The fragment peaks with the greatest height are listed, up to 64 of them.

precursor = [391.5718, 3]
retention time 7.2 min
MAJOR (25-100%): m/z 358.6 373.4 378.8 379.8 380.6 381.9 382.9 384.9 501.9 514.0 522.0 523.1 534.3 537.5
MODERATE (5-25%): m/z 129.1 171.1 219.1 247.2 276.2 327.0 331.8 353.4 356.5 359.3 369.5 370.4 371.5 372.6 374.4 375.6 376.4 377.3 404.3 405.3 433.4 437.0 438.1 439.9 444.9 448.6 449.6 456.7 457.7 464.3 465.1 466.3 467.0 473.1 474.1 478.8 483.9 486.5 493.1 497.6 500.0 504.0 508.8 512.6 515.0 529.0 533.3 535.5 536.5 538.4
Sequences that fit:
1. VAKKSGQVLDK - 0.99
Intensity explained: 19%; Backbone bonds with an ion: 3 of 10; From protein: Large ribosomal subunit protein uL24 (rplX, P0CI78); Residues: 93-103; Species: Bacillus subtilis; Neutral mass: 1171.694 Da; Order not fixed by the main ion series: K3-D10
Assigned peaks:
171.1,b2
358.6,y10^3+
501.9,y9^2+
514.0,b10^2+
537.5,y10^2+

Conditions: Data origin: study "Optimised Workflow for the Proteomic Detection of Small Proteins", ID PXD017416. Biological source: Bacillus subtilis subsp. subtilis str. 168. Recorded for this sample: strain: 168 trp+; material: cells (intracellular proteins); extract: Arg-C digest; method: LTQ Orbitrap Elite, CID. How were the ions fragmented? By CID. Fragment tolerance: 0.5 m/z.